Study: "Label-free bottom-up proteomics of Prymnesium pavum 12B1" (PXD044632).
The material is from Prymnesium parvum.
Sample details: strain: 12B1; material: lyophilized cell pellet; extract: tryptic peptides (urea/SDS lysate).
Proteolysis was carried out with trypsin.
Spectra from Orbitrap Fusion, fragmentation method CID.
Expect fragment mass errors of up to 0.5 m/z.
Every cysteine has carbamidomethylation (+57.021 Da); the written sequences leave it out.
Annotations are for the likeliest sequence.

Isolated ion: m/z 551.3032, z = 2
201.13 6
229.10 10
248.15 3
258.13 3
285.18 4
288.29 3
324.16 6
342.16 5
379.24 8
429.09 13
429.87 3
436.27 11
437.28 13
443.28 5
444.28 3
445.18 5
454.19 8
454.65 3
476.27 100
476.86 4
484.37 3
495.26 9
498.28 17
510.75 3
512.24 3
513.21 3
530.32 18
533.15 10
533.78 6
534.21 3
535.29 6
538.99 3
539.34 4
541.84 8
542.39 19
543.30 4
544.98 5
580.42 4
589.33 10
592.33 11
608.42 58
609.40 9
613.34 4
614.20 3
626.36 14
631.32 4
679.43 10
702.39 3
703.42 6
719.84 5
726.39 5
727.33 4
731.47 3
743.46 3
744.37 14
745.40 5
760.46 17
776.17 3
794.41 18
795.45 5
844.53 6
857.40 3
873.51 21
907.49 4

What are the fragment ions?
201.13 (a2); 229.10 (b2); 324.16 (b3-18); 342.16 (b3); 379.24 (y3); 437.28 (y8^2+); 476.27 (y4); 495.26 (b5-18); 542.39 (precursor-18^2+); 589.33 (y5); 608.42 (b6-18); 609.40 (b6-18 13C); 626.36 (b6); 703.42 (y6); 743.46 (y7-17); 760.46 (y7); 873.51 (y8)

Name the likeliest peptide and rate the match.
EVLGNIPGFR
Confidence in the match: confident
Runners-up: -